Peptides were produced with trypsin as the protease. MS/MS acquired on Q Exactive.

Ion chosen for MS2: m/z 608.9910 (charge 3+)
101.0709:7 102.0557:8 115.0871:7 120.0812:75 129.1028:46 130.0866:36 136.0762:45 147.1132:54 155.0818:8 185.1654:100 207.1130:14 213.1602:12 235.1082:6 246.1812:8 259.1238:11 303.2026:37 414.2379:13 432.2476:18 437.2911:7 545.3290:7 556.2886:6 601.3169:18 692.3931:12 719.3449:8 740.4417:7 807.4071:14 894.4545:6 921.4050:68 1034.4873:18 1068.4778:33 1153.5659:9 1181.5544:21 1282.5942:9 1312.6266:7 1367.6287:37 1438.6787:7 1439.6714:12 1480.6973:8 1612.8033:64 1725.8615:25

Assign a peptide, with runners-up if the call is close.
VLSGRPSAYSDFLEGVK, probability 0.99

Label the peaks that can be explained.
147.11: y1, 246.18: y2, 303.20: y3, 432.25: y4, 545.33: y5, 692.39: y6, 894.45: y8, 1312.63: y12, 1612.80: y15, 1725.86: y16, 213.16: b2, 129.10: y1-H2O, 130.09: y1-NH3, 414.24: y4-H2O, 185.17: a2, 207.11: internal AY-CO, 235.11: internal AY, 102.06: E immonium, 120.08: F immonium, 136.08: Y immonium

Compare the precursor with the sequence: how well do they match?
Calculation gives m/z 608.9879, hence an error of +5.1 ppm.

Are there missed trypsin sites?
Zero missed sites.

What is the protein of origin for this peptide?
phenylalanine--tRNA ligase (pheS, A0A0B7GVG9, Treponema phagedenis), residues 252 to 268.

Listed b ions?
b2.